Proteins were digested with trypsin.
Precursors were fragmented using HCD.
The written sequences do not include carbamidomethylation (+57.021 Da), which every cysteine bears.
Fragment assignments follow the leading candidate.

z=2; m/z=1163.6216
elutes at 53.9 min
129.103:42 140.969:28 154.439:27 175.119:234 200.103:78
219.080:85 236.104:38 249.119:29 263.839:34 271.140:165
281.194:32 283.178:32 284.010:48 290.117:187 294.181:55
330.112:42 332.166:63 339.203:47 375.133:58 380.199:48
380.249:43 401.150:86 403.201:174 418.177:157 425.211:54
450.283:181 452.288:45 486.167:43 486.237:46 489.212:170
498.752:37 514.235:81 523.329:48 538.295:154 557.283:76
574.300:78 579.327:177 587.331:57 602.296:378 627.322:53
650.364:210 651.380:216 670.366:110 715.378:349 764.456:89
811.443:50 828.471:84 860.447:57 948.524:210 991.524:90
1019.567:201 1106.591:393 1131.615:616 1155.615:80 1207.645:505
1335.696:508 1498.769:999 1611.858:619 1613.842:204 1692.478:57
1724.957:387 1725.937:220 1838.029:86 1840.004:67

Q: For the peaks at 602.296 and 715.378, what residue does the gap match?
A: With a residue mass of 113.084, leucine or isoleucine (L/I) matches the gap of 113.082.

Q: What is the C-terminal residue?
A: Arginine, R.

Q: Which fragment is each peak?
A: 1498.77 [y13], 1611.86 [y14], 1131.62 [parent-64^2], 1335.70 [y12], 1207.65 [y11], 1106.59 [y10], 1724.96 [y15], 602.30 [b6], 715.38 [b7], 175.12 [y1], 651.38 [b7-64], 650.36 [y5], 948.52 [y8], 1019.57 [y9], 290.12 [int. AM(+15.99)A], 450.28 [y3], 579.33 [y4], 403.20 [int. AM(+15.99)AL], 489.21 [b5], 271.14 [b3], 418.18 [b4], 991.52 [b9], 1838.03 [y16], 401.15 [b4-17], 219.08 [int. AM(+15.99)], 828.47 [b8], 574.30 [a6], 200.10 [b2], 332.17 [int. M(+15.99)AL], 811.44 [b8-17]

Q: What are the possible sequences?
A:
1) AQAM(+15.99)ALLLYQTSANALAEFKR	99%

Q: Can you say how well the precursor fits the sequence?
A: The error is +5.8 ppm relative to the theoretical m/z of 1163.6148.